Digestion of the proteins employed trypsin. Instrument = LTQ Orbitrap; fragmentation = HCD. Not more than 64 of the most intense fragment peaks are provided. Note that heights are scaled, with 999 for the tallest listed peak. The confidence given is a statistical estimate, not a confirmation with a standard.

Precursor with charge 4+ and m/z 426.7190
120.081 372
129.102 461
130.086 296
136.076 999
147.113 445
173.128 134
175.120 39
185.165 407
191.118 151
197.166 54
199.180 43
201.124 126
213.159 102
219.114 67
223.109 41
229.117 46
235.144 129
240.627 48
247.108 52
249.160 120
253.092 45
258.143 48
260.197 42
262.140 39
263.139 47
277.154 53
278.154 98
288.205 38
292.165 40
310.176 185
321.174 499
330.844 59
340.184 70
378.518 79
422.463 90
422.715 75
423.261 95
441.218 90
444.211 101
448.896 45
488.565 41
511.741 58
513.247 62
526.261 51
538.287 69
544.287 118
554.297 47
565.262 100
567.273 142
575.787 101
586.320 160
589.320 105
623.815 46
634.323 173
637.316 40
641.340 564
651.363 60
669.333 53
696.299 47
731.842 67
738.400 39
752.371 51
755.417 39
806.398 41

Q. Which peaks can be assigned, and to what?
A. 136.076 immonium Y; 129.102 y1-H2O; 147.113 y1; 130.086 y1-NH3; 567.273 b9-NH3^2; 575.787 b9^2; 278.154 y2; 422.463 precursor-NH3^4; 441.218 y3; 422.715 precursor-NH3^4 isotope; 340.184 b3-NH3; 731.842 y11^2; 669.333 y5; 554.297 y4; 623.815 b10-NH3^2; 806.398 y6

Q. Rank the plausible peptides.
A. KIDQHLYHDLYMK
Probability correct: 99%

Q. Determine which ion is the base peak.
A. The ion immonium Y accounts for m/z 136.076: the immonium ion of tyrosine.

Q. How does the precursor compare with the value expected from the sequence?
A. Error -1.9 ppm vs. calculated m/z 426.7198.

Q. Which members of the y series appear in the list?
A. y1, y2, y3, y4, y5, y6 and y11.

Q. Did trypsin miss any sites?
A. 1 altogether: after K1.